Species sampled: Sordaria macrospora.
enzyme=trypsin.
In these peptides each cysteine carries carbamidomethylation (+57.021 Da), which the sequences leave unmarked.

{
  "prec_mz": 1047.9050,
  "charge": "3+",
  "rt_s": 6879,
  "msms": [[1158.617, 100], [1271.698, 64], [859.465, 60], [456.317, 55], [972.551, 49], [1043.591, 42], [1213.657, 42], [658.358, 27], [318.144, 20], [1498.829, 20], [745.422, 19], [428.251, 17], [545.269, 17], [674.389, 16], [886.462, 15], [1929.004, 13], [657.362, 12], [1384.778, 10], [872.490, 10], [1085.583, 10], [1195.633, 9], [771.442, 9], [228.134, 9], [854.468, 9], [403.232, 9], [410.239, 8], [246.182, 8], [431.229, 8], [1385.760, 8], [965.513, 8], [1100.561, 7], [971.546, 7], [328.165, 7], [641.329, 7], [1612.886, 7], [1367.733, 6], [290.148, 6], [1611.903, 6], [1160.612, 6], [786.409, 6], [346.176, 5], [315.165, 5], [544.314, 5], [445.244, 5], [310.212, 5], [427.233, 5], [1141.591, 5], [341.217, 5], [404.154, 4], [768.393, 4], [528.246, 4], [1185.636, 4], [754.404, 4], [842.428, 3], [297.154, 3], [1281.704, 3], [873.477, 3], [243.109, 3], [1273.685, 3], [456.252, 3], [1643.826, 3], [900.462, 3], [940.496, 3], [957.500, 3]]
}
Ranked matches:
1) EGKLPFTVVNGAPGYINLLDALNAW[+31.9898]PLVK 90%
Theoretical neutral mass: 3140.6910 Da | Backbone bonds with an ion: 19 of 28 | Residues whose order the peaks leave open: E1-K3, P5-V8, G11-A12, P13-G14, P26-L27, V28-K29
Assignments: internal-IN (228.13), internal-NGA (243.11), y2 (246.18), b3-H2O (297.15), internal-PLV (310.21), b3 (315.17), internal-PGY (318.14), internal-PFT-H2O (328.17), internal-INL (341.22), internal-PFT (346.18), internal-NAW[+31.9898] (404.15), b4-H2O (410.24), b4 (428.25), internal-PGYI (431.23), internal-PFTV (445.24), y4 (456.32), internal-PFTVV (544.31), internal-PGYIN (545.27), y5-NH3 (657.36), internal-PFTVVN (658.36), y5 (674.39), y6 (745.42), y7-NH3 (842.43), b8-H2O (854.47), y7 (859.47), b8 (872.49), b9 (971.55), y8 (972.55), y9 (1043.59), b10 (1085.58), y10-NH3 (1141.59), y10 (1158.62), b12-H2O (1195.63), b12 (1213.66), y11 (1271.70), b14 (1367.73), y12 (1384.78), y13 (1498.83), y14 (1611.90)